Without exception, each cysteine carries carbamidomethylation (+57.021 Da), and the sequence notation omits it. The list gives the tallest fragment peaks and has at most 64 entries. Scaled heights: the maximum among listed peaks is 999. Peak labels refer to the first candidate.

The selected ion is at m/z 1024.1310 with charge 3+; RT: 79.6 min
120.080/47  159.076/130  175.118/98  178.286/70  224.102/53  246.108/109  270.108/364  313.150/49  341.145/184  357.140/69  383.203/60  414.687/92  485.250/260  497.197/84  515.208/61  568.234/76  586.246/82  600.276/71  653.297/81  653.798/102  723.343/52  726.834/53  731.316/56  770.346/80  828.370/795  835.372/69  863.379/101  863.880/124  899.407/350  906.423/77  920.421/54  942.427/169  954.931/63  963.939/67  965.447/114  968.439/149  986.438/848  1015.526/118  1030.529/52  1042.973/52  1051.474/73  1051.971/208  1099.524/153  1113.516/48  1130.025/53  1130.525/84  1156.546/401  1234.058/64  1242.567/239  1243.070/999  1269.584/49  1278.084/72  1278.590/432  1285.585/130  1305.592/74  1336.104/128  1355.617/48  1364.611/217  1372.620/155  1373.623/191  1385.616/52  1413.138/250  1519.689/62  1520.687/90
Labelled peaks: 175.118 -> y1+ +R; 485.250 -> y3+ +FY; 600.276 -> y4+ +D; 731.316 -> y5+ +M; 828.370 -> y6+ +P; 414.687 -> y6++; 899.407 -> y7+ +A; 986.438 -> y8+ +S; 1099.524 -> y9+ +L; 1156.546 -> y10+ +G; 1285.585 -> y11+ +E; 1372.620 -> y12+ +S; 1519.689 -> y13+ +F; 1051.474 -> y18++; 1242.567 -> y21++ +PER; 1278.084 -> y22++ +A; 159.076 -> b2+ +TG; 246.108 -> b3+ +S; 515.208 -> b6+ +PGD; 586.246 -> b7+ +A; 968.439 -> b10+ +PER; 1234.058 -> y21-NH3++; 1269.584 -> y22-NH3++; 497.197 -> b6-H2O+; 568.234 -> b7-H2O+; 270.108 -> int(PGD); 341.145 -> int(PGDA); 357.140 -> int(SPGD); 383.203 -> int(PER); 120.080 -> immonium F; 1051.971 -> y18++ isotope; 1243.070 -> y21++ isotope; 1278.590 -> y22++ isotope; 1373.623 -> y12+ isotope; 1520.687 -> y13+ isotope
Match: TGSPGDAPERPPLCDFSEGLSAPMDFYR at M+1
Certainty: 40%
Other contenders: other, 60%

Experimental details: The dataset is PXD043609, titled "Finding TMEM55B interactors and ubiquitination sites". Source species: Homo sapiens. The study asks how the lysosomal protein TMEM55B coordinates cellular responses to oxidative stress. GFP-tagged TMEM55B (wild type or the PPXY-motif mutant P66A) was immunoprecipitated from U2OS cells treated with or without sodium arsenite, and the interactors and ubiquitination sites of TMEM55B were identified by mass spectrometry. Recorded for this sample: strain: U2OS; material: cells; genotype: overexpression of TMEM55B-GFP; extract: GFP immunoprecipitation, gel bands. Cleavage enzyme: trypsin. Precursors were fragmented using HCD; instrument: Orbitrap Fusion Lumos.